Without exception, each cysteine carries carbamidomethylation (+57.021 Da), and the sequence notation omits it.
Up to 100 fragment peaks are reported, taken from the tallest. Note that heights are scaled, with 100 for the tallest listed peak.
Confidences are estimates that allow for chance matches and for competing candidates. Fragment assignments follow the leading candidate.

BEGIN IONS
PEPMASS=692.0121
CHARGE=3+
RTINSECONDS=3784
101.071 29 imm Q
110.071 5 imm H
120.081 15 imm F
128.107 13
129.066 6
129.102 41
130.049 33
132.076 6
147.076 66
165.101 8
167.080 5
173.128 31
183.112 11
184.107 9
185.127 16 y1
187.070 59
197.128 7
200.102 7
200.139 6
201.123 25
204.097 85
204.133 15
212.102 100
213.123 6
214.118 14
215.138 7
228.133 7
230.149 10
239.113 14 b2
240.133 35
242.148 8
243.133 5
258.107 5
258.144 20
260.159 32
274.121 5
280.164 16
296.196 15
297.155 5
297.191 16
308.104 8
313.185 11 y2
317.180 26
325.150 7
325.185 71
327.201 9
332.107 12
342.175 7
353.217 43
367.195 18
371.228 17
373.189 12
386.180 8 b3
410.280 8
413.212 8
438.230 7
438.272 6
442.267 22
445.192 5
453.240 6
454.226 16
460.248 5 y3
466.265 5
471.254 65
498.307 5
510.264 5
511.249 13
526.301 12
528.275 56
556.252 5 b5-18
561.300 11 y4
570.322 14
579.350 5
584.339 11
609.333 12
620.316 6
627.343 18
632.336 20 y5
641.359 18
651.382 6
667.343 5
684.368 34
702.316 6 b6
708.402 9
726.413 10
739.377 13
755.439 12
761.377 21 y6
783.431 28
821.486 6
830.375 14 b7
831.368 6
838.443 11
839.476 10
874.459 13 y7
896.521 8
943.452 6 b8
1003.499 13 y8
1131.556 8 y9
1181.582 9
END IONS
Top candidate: THFTSQQLQELEATFQR(+10.01) 90%
PTMs: a heavy SILAC label on R17
Elemental formula: C84[13C]6H138N22[15N]4O30
Error: -0.5 ppm
Matched intensity: 13%
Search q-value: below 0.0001
Measured neutral mass: 2073.014 Da
Residues the ladder does not order: T1-H2, T4-Q6

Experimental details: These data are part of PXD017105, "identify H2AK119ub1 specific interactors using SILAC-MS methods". The sample was obtained from Homo sapiens. SILAC-labelled 293T nuclear extract; pull-down with biotinylated H2A or H2AK119ub1 mononucleosomes on streptavidin beads; light and heavy eluates combined, in-gel digested; nano-LC-MS/MS on Easy nLC 1000 with Q Exactive. Conditions of this sample: strain: HEK293T; material: nuclear extract pull-down; extract: mononucleosome pull-down, in-gel digest; bait: H2AK119ub1 mononucleosome and unmodified H2A mononucleosome mixed. The peptides come from proteins digested with trypsin. For these measurements the instrument was Q Exactive and fragmentation was done by HCD.